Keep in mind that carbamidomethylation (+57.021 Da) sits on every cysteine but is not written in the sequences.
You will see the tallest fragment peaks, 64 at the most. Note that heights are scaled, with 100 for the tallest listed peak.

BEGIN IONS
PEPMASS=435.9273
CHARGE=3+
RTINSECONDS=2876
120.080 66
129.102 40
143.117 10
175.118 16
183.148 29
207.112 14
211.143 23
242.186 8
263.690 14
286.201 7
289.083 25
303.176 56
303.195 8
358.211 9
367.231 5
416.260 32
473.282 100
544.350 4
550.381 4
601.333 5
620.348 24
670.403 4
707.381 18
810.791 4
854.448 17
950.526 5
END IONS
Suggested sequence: LKPLFSFGLGAR
Probability: 99%
Mods: none
Calculated mass: 1304.7605 Da
Error: -0.3 ppm
Intensity explained: 73%
Bonds covered: 8 of 11
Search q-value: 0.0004
Observed mass: 1304.760 Da
Order not shown by the fragments: L1-K2, P3-L4, G10-A11
Explained peaks: 120.080 (imm. F), 175.118 (y1), 183.148 (internal PL-CO), 211.143 (internal PL), 242.186 (b2), 303.176 (y3), 358.211 (internal PLF), 416.260 (y4), 473.282 (y5), 620.348 (y6), 707.381 (y7), 854.448 (y8)

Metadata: The analysed material came from Mycolicibacterium smegmatis. Sample conditions: material: cells; genotype: wild type (untagged); time: stationary phase (24 h); medium: Middlebrook 7H9 with 0.2% glycerol and 0.05% Tween 80; extract: anti-FLAG immunoprecipitation eluate. Enzyme: trypsin. Note that the data were acquired on Orbitrap Fusion Lumos with HCD fragmentation.